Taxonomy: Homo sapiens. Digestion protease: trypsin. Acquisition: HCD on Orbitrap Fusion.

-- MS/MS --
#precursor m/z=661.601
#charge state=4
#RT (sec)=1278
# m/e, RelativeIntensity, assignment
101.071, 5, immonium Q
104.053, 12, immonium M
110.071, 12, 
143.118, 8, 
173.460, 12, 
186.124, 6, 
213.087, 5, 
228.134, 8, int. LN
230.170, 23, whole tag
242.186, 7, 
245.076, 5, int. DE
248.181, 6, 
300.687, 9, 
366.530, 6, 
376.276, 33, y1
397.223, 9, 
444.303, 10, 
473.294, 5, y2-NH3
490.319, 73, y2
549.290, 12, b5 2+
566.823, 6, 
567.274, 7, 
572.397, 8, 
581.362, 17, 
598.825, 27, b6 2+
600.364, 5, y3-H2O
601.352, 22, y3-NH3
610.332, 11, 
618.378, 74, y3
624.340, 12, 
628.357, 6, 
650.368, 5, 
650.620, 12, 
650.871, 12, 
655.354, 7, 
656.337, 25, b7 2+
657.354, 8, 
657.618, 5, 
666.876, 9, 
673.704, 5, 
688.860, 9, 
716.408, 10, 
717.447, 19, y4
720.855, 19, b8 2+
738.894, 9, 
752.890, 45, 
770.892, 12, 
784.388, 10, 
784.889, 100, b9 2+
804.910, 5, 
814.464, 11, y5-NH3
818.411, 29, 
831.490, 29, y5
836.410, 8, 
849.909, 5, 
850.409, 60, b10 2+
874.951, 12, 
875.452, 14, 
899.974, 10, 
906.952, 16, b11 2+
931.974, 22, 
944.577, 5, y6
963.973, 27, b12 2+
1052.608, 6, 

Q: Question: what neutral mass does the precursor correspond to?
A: From (m/z − 1.00728) × 4 we get 2642.375 Da.

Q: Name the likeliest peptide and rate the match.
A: (+229.16)-M(+15.99)SM(+15.99)K(+229.16)EVDEQMLNVQNK(+229.16) (0.99)

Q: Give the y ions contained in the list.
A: y1, y2, y3, y4, y5 and y6.

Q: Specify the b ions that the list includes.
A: b5, b6, b7, b8, b9, b10, b11 and b12.

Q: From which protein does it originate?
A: Tubulin beta-4B chain (TUBB4B, P68371), residues 321 to 336 (shared; other genes: 3).

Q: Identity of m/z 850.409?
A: The ion b10 2+ accounts for m/z 850.409: the first 10 residues (MSMKEVDEQM), charge 2+.